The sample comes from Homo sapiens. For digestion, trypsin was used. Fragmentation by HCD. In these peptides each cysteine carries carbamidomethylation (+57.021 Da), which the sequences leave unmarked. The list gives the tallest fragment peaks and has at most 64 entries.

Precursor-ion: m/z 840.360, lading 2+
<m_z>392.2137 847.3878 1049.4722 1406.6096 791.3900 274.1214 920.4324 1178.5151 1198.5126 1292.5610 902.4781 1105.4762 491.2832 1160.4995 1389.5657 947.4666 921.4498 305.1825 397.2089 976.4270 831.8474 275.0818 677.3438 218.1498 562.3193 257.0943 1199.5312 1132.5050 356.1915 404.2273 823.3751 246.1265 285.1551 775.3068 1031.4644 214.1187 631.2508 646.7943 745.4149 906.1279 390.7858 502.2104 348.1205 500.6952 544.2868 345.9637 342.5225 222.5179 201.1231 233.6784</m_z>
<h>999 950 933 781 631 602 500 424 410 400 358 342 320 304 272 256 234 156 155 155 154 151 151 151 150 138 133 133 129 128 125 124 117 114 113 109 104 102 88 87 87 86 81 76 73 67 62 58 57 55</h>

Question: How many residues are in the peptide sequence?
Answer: 15 residues.

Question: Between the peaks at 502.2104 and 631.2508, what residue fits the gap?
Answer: Subtraction gives 129.0404, which matches the residue mass of glutamine (Q) with deamidation (129.0426).

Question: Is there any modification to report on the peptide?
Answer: Yes, as follows: deamidation on Q5.

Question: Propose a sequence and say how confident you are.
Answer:
* LCNNQ[Deamidated]EENDAVSSAK	98%

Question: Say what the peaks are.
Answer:
- 201.1231: y2-NH3
- 218.1498: y2
- 246.1265: a2
- 274.1214: b2
- 275.0818: internal CN
- 305.1825: y3
- 392.2137: y4
- 491.2832: y5
- 502.2104: b4
- 562.3193: y6
- 631.2508: b5
- 677.3438: y7
- 775.3068: y14-NH3^2
- 791.3900: y8
- 831.8474: precursor-NH3^2
- 920.4324: y9
- 1031.4644: y10-H2O
- 1049.4722: y10
- 1160.4995: y11-H2O
- 1178.5151: y11
- 1292.5610: y12
- 1389.5657: y13-NH3
- 1406.6096: y13

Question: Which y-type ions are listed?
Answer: y2, y3, y4, y5, y6, y7, y8, y9, y10, y11, y12 and y13.

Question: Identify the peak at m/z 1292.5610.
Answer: m/z 1292.5610 corresponds to y12, i.e. the last 12 residues (NQEENDAVSSAK), charge 1+.